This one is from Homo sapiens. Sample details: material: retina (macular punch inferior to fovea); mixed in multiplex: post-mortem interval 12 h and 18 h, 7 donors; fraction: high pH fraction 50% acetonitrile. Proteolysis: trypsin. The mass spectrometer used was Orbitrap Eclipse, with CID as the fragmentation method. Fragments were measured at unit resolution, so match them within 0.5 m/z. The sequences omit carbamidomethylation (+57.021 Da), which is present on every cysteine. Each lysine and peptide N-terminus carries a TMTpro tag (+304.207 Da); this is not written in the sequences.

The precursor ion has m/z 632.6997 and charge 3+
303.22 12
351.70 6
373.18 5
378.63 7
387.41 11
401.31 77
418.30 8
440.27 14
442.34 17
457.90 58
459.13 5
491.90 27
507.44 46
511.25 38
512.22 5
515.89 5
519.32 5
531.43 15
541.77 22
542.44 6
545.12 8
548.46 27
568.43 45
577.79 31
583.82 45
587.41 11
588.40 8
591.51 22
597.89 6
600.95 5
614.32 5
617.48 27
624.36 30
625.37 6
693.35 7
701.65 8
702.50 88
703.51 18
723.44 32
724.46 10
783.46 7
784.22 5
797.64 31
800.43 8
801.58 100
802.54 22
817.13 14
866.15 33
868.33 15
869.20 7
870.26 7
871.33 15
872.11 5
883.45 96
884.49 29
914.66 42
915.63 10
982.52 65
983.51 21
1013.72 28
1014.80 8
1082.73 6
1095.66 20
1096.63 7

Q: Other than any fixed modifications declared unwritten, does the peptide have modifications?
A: No modification to report.

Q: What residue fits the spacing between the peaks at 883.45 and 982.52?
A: The observed gap, 99.07, agrees with the residue mass of valine (V), 99.07.

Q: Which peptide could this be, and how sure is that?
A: LLGNVLVCVLAHHF - 99%

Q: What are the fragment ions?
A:
ion	m/z
y2	303.22
b1	418.30
y3	440.27
y7++	442.34
y8++	491.90
b7++	507.44
y4	511.25
y4 iso1	512.22
b2	531.43
y9++	548.46
b13+++	577.79
b8++	587.41
y10++	597.89
y5	624.36
y5 iso1	625.37
b4	702.50
b4 iso1	703.51
y6	723.44
y6 iso1	724.46
b5-H2O	783.46
b12++	797.64
b5	801.58
b5 iso1	802.54
b13++	866.15
y7	883.45
y7 iso1	884.49
b6	914.66
b6 iso1	915.63
y8	982.52
y8 iso1	983.51
b7	1013.72
b7 iso1	1014.80
y9	1095.66
y9 iso1	1096.63

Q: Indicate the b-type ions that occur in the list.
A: b1, b2, b4, b5, b6, b7, b8, b12 and b13.